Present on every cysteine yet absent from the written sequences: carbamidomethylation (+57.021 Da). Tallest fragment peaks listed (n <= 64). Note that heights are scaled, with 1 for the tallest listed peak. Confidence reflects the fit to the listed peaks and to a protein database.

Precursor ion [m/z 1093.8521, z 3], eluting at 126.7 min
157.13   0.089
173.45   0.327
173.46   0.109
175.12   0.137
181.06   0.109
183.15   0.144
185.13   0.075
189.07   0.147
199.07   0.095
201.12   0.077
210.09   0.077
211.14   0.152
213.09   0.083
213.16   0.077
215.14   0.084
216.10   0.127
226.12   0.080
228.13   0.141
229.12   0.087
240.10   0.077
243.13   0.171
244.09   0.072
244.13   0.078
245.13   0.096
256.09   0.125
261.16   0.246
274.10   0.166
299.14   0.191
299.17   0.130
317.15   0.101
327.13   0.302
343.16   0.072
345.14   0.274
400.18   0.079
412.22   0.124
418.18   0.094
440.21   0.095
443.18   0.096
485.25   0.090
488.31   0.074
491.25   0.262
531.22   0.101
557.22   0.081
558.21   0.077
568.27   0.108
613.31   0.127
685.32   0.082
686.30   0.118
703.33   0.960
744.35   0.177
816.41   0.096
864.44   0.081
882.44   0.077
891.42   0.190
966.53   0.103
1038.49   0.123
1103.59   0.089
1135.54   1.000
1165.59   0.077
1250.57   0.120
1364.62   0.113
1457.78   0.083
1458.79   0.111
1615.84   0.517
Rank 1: ESGAIEQDADIVAFLYREEYYIPDTENK via the M+1 peak
Reliability: 40%
Peak assignments: b2-H2O (199.07), SGA internal (216.10), y2-NH3 (244.13), b3-H2O (256.09), y2 (261.16), b3 (274.10), a4 (317.15), b4-H2O (327.13), y6-H2O^2 (343.16), b4 (345.14), b5-H2O (440.21), PDTE internal (443.18), y4 (491.25), PDTEN internal (557.22), y6-H2O (685.32), y6-NH3 (686.30), y6 (703.33), y7 (816.41)

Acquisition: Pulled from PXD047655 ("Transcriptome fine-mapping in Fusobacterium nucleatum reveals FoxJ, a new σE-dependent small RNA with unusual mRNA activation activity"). Sample: Fusobacterium nucleatum subsp. nucleatum ATCC 23726. Sample conditions: strain: ATCC 23726; material: cells; genome: NZ_CP028109.1. Proteins were subjected to digestion with trypsin. Instrument: Orbitrap Fusion (fragmentation by HCD).